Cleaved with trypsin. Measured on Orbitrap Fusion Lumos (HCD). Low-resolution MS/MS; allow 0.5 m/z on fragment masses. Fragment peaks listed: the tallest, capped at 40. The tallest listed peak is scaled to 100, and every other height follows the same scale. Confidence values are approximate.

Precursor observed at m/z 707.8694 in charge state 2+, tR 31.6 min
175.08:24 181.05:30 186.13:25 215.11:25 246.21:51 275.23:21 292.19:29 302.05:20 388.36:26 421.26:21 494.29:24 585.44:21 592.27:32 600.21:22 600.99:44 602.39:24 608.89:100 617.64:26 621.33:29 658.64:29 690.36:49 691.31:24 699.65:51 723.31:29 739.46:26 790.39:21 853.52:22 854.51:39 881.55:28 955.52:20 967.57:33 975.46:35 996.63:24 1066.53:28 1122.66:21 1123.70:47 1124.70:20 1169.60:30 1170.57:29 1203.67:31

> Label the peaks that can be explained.
| m/z | ion |
|---|---|
| 246.21 | y2 +VK |
| 602.39 | y5 +QLD |
| 739.46 | y6 +H |
| 853.52 | y7 +N |
| 600.99 | y10++ +SFL |
| 658.64 | y11++ +D |
| 215.11 | b2 +VD |
| 302.05 | b3 +S |
| 1169.60 | b10 |
| 421.26 | a4 |
| 585.44 | y5-NH3 or b10++ |

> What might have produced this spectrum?
VDSFLNHQLDVK
Estimated probability: 0.99